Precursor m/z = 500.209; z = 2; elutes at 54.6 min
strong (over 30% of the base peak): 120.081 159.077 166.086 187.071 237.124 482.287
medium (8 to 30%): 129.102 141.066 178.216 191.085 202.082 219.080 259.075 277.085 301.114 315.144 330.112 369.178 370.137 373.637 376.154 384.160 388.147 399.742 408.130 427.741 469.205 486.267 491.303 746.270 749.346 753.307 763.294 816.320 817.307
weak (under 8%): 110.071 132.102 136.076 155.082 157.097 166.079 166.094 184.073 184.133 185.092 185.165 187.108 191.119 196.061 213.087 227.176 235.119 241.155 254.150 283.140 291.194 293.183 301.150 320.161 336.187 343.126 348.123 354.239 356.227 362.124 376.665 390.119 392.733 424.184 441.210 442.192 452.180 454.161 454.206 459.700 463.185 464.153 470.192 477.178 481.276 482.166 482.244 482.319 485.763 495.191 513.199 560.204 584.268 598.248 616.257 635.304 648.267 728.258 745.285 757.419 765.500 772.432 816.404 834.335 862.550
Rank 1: GENSVEM[+15.9949]AF
Posterior probability: 99%
Modified residues: oxidation on M7; Molecular formula: C41H62N10O17S; Calculated monoisotopic mass: 998.4015 Da; Intensity explained: 47%; Bonds covered: 7 of 8; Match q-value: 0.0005; Taxon: Homo sapiens; Precursor neutral mass: 998.403 Da
Peaks accounted for: 120.08 immonium F, 159.08 a2, 166.09 y1, 187.07 b2, 237.12 y2, 283.14 int NSV-H2O, 301.11 b3, 301.15 int NSV, 320.16 y3-CH4SO, 330.11 int EM[+15.9949]A-H2O, 348.12 int EM[+15.9949]A, 370.14 b4-H2O, 376.15 int VEM[+15.9949], 384.16 y3, 388.15 b4, 463.19 int SVEM[+15.9949], 469.21 b5-H2O, 470.19 b5-NH3, 495.19 y4-H2O, 513.20 y4, 598.25 b6-H2O, 616.26 b6, 635.30 y6-CH4SO, 745.29 b7-H2O, 746.27 b7-NH3, 749.35 y7-CH4SO, 763.29 b7, 816.32 b8-H2O, 817.31 b8-NH3, 834.34 b8

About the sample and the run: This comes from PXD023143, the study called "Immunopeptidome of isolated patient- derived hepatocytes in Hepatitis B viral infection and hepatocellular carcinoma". Species of origin: Homo sapiens. Experimental condition: extract: HLA-I bound peptides (immunoprecipitation). The spectra come from peptides that were not subjected to protease digestion. These are HCD spectra acquired on Orbitrap Fusion Lumos.